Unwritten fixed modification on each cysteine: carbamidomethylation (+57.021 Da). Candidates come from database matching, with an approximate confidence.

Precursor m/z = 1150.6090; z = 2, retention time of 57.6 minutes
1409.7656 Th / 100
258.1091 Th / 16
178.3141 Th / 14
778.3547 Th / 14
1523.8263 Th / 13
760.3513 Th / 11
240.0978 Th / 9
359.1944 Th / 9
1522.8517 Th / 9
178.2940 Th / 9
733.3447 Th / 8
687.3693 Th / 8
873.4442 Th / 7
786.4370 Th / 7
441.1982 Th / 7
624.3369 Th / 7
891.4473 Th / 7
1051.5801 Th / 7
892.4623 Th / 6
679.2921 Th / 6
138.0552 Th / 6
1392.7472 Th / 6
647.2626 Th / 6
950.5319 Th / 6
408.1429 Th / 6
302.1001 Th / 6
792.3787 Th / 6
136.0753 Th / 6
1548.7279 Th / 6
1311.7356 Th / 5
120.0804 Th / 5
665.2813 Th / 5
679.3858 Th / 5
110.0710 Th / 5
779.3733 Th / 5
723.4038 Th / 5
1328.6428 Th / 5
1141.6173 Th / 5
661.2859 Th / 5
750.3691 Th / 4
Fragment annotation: y3 359.19, y6 687.37, y7 786.44, y13 1409.77, y14 1522.85, b6 665.28, b8 891.45, y13-NH3 1392.75, b6-H2O 647.26, b7-H2O 760.35, b8-H2O 873.44, internal YED 408.14, internal PQADLV 624.34, Y immonium 136.08
Best candidate: VGTYEDLIPQADLVVNLTPDK
Confidence: very likely, 90%
Lower-ranked matches: none
Modified residues: none | Elemental formula: C103H166N24O35 | Precursor mass error: +3.8 ppm | Explained intensity: 51% | Neutral mass: 2299.203 Da

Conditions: For digestion, trypsin was used. Measured on Orbitrap Fusion Lumos (HCD).